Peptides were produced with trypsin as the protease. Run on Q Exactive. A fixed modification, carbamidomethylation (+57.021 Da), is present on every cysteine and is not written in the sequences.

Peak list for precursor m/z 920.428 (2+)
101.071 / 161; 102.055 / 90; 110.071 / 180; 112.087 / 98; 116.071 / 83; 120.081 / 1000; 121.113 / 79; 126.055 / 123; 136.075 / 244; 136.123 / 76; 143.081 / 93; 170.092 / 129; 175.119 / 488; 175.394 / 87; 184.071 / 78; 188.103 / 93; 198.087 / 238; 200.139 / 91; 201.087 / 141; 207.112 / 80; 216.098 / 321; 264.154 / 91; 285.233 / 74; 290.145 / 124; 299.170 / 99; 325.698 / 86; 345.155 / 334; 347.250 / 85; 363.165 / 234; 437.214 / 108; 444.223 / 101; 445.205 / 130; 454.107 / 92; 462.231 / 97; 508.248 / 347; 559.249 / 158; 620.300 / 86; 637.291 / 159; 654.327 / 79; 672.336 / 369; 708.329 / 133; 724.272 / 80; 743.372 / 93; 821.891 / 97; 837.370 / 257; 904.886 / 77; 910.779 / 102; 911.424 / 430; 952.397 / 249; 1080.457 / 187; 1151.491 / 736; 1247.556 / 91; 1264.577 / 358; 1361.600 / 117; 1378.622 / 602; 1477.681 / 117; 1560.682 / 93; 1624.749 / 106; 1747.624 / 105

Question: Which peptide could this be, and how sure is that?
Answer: QSFVNLAQDEAEAFDR (prob. 0.99)

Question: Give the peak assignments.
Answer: 120.08: imm. F | 1151.49: y10 | 1378.62: y12 | 175.12: y1 | 911.42: precursor-H2O++ | 672.34: b6-NH3 | 1264.58: y11 | 508.25: y4 | 345.16: b3-H2O | 216.10: b2 | 837.37: y7 | 952.40: y8 | 198.09: b2-H2O | 363.17: b3 | 1080.46: y9 | 101.07: a1 | 637.29: y5 | 559.25: b5-NH3 | 201.09: internal EA | 708.33: y6 | 445.21: b4-NH3 | 290.15: y2 | 1477.68: y13 | 1361.60: y12-NH3 | 437.21: y3 | 1624.75: y14 | 444.22: b4-H2O | 299.17: internal NLA | 112.09: imm. R-NH3 | 462.23: b4 | 188.10: a2 | 743.37: b7-NH3 | 1247.56: y11-NH3 | 102.06: imm. E

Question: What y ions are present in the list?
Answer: y1, y2, y3, y4, y5, y6, y7, y8, y9, y10, y11, y12, y13 and y14.